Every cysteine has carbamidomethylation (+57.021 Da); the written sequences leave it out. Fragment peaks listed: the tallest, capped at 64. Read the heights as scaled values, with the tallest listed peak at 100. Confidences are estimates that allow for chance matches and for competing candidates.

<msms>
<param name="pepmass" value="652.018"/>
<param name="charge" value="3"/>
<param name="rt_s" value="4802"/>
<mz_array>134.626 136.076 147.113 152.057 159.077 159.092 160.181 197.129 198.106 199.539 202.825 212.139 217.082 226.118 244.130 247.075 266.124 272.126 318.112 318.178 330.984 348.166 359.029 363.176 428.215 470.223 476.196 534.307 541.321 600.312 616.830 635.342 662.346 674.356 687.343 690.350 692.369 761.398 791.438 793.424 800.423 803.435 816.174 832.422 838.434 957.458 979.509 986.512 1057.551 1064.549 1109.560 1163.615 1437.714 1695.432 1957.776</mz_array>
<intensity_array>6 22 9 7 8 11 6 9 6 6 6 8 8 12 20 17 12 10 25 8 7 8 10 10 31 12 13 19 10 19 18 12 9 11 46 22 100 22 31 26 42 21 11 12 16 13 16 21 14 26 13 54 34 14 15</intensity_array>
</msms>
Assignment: KGYPLAYVGDVVGTGSSRK
Certainty: 0.90
PTMs: none | Formula: C87H140N24O27 | Calculated mass: 1953.0320 Da | Bond coverage: 7 of 18 | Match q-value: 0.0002 | Residues the ladder does not order: K1-Y3, P4-Y7, V8-D10, T14-R18
Peak annotations: {"692.369": "y7", "1163.615": "b11", "791.438": "y8", "793.424": "b7", "1064.549": "b10", "136.076": "Imm-Y", "803.435": "y16^2", "635.342": "y6", "674.356": "y7-H2O", "272.126": "internal VGD", "147.113": "y1", "318.178": "y6^2"}

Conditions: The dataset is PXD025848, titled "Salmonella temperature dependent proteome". The sample was obtained from Salmonella enterica subsp. enterica serovar Typhimurium str. 14028S. Sample details: strain: 14028s (NCTC 12023); genotype: wild type; material: whole cell lysate; treatment: growth temperature 20 °C; medium: LB medium. Digestion was done with trypsin. MS used: Q Exactive.